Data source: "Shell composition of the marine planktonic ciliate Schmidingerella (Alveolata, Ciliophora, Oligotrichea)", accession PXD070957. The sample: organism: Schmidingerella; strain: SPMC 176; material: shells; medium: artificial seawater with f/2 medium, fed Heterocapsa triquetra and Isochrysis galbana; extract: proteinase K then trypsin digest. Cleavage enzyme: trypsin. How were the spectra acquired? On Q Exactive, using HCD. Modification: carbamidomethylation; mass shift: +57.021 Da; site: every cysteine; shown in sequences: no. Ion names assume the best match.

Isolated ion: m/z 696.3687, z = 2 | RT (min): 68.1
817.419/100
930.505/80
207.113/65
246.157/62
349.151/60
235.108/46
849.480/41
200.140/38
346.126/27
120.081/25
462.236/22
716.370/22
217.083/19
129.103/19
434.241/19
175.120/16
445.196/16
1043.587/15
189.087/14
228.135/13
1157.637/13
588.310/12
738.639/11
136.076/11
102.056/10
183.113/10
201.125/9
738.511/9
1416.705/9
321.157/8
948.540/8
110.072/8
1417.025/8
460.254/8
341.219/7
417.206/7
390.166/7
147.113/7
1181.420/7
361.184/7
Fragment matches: y1 +R (175.12) | y2 +A (246.16) | y3 +D (361.18) | y4 +V (460.25) | y5 +Q (588.31) | y6 +Q (716.37) | y7 +T (817.42) | y8 +I (930.51) | y9 +I (1043.59) | y10 +N (1157.64) | b2 +SF (235.11) | b3 +N (349.15) | b4 +I (462.24) | a2 (207.11) | a3 (321.16) | a4 (434.24) | internal NI-CO (200.14) | internal NI (228.14) | internal NII (341.22) | Imm-F (120.08)
Candidate: SFNIITQQVDAR
Confidence: 0.99
Alternatives: n/a
Modifications: none; Elemental formula: C60H98N18O20; Monoisotopic mass: 1390.7205 Da; Precursor mass error: +1.7 ppm; Share of listed intensity explained: 71%; Bonds covered: 10 of 11; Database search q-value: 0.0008; Specificity: one end was not made by the enzyme; Order taken from the database: S1-F2